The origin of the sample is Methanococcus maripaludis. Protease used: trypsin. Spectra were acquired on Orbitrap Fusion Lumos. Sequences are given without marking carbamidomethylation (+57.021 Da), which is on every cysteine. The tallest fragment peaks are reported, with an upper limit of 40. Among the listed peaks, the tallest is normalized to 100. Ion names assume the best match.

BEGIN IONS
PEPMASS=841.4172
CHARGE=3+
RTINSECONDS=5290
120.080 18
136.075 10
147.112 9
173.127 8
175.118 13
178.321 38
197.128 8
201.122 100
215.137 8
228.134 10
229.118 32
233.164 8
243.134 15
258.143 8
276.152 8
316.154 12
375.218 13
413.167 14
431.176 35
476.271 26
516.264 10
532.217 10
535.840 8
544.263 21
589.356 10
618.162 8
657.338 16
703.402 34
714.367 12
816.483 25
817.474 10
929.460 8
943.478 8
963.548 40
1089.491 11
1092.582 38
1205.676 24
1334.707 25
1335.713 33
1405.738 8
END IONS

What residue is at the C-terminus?
Residue: lysine (K).

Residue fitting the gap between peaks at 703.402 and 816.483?
That is a gap of 113.081, so it matches leucine or isoleucine (L/I) (residue mass 113.084).

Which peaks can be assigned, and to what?
147.112 y1 +K, 276.152 y2 +E, 375.218 y3 +V, 476.271 y4 +T, 589.356 y5 +I, 703.402 y6 +N, 816.483 y7 +L, 963.548 y8 +F, 1092.582 y9 +E, 1205.676 y10 +I, 1334.707 y11 +E, 229.118 b2 +DI, 316.154 b3 +S, 431.176 b4 +D, 544.263 b5 +I, 657.338 b6 +L, 714.367 b7 +G, 1089.491 b10 +M(ox)NN, 258.143 y2-H2O, 413.167 b4-H2O, 201.122 a2, 516.264 a5, 197.128 IT-H2O internal, 215.137 IT internal, 228.134 LN internal, 243.134 EI internal, 120.080 Imm-F, 1335.713 y11 M+1

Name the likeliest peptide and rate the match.
DISDILGM(ox)NNVEIEFLNITVEK
Assignment confidence: 90%

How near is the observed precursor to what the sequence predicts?
The error is -12.8 ppm, given a calculated m/z of 841.4280.

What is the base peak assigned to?
At m/z 201.122 the ion is a2, which denotes the first 2 residues (DI), charge 1+, minus CO.

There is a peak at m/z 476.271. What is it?
For m/z 476.271, the assignment is y4: the last 4 residues (TVEK), charge 1+.